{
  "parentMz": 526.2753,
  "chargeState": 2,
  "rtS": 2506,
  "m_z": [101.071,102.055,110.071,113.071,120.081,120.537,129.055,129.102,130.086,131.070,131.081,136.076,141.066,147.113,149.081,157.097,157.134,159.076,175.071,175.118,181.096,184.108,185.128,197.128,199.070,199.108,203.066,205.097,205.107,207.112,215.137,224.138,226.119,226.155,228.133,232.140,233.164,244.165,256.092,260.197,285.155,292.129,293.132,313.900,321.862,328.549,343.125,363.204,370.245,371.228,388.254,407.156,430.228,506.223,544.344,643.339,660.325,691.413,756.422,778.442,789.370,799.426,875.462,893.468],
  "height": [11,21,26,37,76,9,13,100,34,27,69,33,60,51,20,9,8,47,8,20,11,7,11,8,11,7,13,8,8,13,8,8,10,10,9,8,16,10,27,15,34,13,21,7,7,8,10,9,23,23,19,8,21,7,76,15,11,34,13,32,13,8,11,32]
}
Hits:
1. GTDSFGVQIK: confident
Mods: none
Formula: C46H74N12O16
Calculated monoisotopic mass: 1050.5346 Da
Precursor mass error: +1.4 ppm
Protein match: Cingulin (Cgn, P59242)
Protein positions: 68-77
Precursor neutral mass: 1050.536 Da
Peak annotations: 101.071 = immonium Q; 120.081 = immonium F; 129.102 = y1-H2O; 130.086 = y1-NH3; 131.081 = a2; 141.066 = b2-H2O; 147.113 = y1; 157.097 = GV internal; 159.076 = b2; 175.071 = DS-CO internal; 203.066 = DS internal; 205.097 = FG internal; 228.133 = VQ internal; 256.092 = b3-H2O; 260.197 = y2; 285.155 = GVQ internal; 292.129 = SFG internal; 343.125 = b4-H2O; 370.245 = y3-H2O; 371.228 = y3-NH3; 388.254 = y3; 407.156 = DSFG internal; 544.344 = y5; 691.413 = y6; 778.442 = y7; 875.462 = y8-H2O; 893.468 = y8

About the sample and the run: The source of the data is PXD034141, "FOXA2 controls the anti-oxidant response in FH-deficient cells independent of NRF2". The biological material was derived from Mus musculus. Experimental condition: strain: Fh1fl/fl cell line; material: cells; genotype: wild type (Fh1 floxed); time: 48 hours culture; extract: RIME immunoprecipitation, on-bead tryptic digest. Enzyme: trypsin. How were the spectra acquired? On Q Exactive HF, using HCD.